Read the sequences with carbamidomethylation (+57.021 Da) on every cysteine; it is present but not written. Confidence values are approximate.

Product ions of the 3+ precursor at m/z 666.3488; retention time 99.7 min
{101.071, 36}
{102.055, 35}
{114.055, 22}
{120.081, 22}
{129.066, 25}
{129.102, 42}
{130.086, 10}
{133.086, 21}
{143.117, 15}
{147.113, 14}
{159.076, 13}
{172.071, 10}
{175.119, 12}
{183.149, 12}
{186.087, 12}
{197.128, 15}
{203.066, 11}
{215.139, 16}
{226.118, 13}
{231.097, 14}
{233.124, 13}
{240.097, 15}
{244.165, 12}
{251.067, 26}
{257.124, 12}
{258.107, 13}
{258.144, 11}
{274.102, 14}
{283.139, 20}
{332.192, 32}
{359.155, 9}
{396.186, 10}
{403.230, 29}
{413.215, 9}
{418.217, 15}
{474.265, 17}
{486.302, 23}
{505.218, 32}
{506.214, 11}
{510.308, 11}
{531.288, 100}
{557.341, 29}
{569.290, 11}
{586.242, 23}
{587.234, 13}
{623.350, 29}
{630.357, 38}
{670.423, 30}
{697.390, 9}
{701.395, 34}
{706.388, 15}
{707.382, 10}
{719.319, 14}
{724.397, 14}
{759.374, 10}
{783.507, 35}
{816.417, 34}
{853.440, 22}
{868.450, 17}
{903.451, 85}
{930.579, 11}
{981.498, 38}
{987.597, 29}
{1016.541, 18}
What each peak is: imm Q at 101.071 | imm E at 102.055 | b1 at 114.055 | internal-GA at 129.066 | y1-H2O at 129.102 | y1-NH3 at 130.086 | y1 at 147.113 | internal-GN at 172.071 | internal-GQ at 186.087 | internal-IT-H2O at 197.128 | internal-SD at 203.066 | internal-IT at 215.139 | internal-TE at 231.097 | internal-EQ-H2O at 240.097 | a3 at 257.124 | internal-EQ at 258.107 | y2-NH3 at 258.144 | internal-SDA at 274.102 | y3 at 332.192 | internal-TEQ at 359.155 | b4-NH3 at 396.186 | y4 at 403.230 | b4 at 413.215 | b8-H2O²⁺ at 418.217 | y5 at 474.265 | y6 at 531.288 | internal-PITEQ at 569.290 | b6 at 623.350 | y7 at 630.357 | y8 at 701.395 | b7-H2O at 706.388 | b7 at 724.397 | y9 at 816.417 | b8 at 853.440 | y10 at 903.451 | b9 at 981.498 | y11 at 1016.541
Sequence: [+42.0106]-AGNKPITEQISDAVGAAGQK
How sure: 0.99
Mods: acetylation on the N-terminus
Formula: C84H141N25O31
Monoisotopic mass: 1996.0225 Da
Mass error: +1.0 ppm
Intensity explained: 65%
Bonds covered: 15 of 19
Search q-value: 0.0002

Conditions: Origin (species): Chlorella vulgaris. Pellets bead-homogenised in TRIS/NaCl/TCEP buffer with CHAPS rinse; acetone precipitation, TCEP reduction, iodoacetamide alkylation, trypsin digestion, C18 stage-tip desalting; nano-LC reversed-phase C18 245 min gradient on Q Exactive, DDA Top10 HCD, label-free. Proteins were proteolysed with trypsin. Data were collected with HCD fragmentation on Q Exactive.